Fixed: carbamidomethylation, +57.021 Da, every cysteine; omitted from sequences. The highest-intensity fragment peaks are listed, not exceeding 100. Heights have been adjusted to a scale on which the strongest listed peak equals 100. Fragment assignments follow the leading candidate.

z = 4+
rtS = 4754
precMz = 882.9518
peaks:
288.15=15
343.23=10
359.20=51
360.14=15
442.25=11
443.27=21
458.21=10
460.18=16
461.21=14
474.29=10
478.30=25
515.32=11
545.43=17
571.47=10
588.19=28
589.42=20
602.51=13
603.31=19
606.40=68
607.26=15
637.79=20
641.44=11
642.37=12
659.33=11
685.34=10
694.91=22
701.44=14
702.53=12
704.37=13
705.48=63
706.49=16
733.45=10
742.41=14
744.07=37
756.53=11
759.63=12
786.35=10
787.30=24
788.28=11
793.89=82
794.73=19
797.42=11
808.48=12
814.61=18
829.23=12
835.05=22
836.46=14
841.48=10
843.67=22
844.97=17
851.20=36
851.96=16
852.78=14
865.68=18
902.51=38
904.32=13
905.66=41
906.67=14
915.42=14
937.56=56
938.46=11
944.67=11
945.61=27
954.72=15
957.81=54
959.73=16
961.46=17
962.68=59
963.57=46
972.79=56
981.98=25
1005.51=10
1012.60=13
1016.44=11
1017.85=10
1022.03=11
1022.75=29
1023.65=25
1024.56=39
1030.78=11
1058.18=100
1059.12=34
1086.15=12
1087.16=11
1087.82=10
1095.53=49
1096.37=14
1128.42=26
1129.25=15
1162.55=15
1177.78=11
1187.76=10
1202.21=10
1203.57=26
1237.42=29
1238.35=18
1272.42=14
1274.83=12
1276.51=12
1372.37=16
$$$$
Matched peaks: y3 359.20, y3 13C 360.14, b4-H2O 442.25, b4 460.18, y5 571.47, b6 588.19, b7 659.33, b8 787.30, b8 13C 788.28, y15++ 851.20, y27+++ 957.81, y18++ or b20++ 972.79, y19++ 1022.03, y32+++ or b32+++ 1095.53, y10 1203.57
Proposed peptide: NMITGAAQMDGAILVVAATDGPMPQTHEHVLLAR
Estimated confidence: 90%
Mods: none
Monoisotopic mass: 3527.7687 Da
Species: Cutibacterium granulosum
Neutral mass: 3527.778 Da

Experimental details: Material from Cutibacterium granulosum DSM 20700 was analysed. Digestion was done with trypsin. Precursors were fragmented using CID; instrument: Orbitrap Fusion Lumos. Fragment tolerance: 0.5 m/z.